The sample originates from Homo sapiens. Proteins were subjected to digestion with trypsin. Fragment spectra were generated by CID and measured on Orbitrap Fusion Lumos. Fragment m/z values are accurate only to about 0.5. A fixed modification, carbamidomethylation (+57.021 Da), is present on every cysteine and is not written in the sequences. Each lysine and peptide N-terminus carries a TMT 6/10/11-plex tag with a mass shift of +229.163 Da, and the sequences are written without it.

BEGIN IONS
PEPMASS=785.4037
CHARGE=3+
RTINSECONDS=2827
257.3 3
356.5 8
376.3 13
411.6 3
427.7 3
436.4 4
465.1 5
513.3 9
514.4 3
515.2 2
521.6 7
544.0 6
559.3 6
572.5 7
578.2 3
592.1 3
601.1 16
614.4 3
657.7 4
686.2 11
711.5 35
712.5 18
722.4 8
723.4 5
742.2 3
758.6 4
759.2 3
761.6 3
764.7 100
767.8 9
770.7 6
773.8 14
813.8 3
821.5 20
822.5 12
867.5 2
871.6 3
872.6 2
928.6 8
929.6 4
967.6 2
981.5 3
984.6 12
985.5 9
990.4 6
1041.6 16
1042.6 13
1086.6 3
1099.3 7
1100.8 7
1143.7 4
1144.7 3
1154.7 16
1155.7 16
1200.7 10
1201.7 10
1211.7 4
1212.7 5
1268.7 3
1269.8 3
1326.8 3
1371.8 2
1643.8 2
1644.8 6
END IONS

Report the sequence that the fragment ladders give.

For the precursor at m/z 785.4037 in charge state 3+, the neutral mass is 2353.189 Da.

Reading the y ions from the C-terminus, with water plus a proton (19.018) as the start:
y1 376.3: +357.3 = K(+229.16)
y2 513.3: +137.0 = H
y3 614.4: +101.1 = T
y4 711.5: +97.1 = P
y5 871.6: +160.1 = C(+57.02)
y6 928.6: +57.0 = G
y8 1086.6: +158.0 = perhaps A + S, or G + T (order unknown)
y9 1143.7: +57.1 = G
y10 1200.7: +57.0 = G
Subtract the last y ion from the whole peptide (MH+): 1153.5 = an unresolved gap

b series, N-terminal residue first, counted from a proton (1.007):
b? 559.3: +558.3 = an unresolved gap
b? 722.4: +163.1 = Y
b? 821.5: +99.1 = V
b? 984.6: +163.1 = Y
b? 1041.6: +57.0 = G
b? 1154.7: +113.1 = L/I
b? 1211.7: +57.0 = G
b? 1268.7: +57.0 = G
b? 1643.8: +375.1 = an unresolved gap

Combined: <558.3>YVYGLGG<158.0>GCPTHK. These steps give only the mass of each gap. Each L may be isoleucine.

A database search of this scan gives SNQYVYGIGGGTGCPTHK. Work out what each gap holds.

558.3 = [+229.1629]-SNQ (calculated 558.296)
158.0 = GT (calculated 158.069)
The peptide's calculated mass is 2353.189 Da.

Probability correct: 0.99
Fragment matches:
m/z 257.3: y2²⁺
m/z 356.5: y4²⁺
m/z 376.3: y1
m/z 436.4: y5²⁺
m/z 513.3: y2
m/z 514.4: y2 isotope
m/z 544.0: y8²⁺
m/z 559.3: b3
m/z 572.5: y9²⁺
m/z 601.1: y10²⁺
m/z 614.4: y3
m/z 657.7: y11²⁺
m/z 686.2: y12²⁺
m/z 711.5: y4
m/z 712.5: y4 isotope
m/z 722.4: b4
m/z 723.4: b4 isotope
m/z 758.6: y13-H2O²⁺
m/z 767.8: y13²⁺
m/z 821.5: b5
m/z 871.6: y5
m/z 928.6: y6
m/z 929.6: y6 isotope
m/z 967.6: b6-NH3
m/z 984.6: b6
m/z 985.5: b6 isotope
m/z 1041.6: b7
m/z 1042.6: b7 isotope
m/z 1086.6: y8
m/z 1143.7: y9
m/z 1144.7: y9 isotope
m/z 1154.7: b8
m/z 1200.7: y10
m/z 1201.7: y10 isotope
m/z 1211.7: b9
m/z 1268.7: b10
m/z 1643.8: b14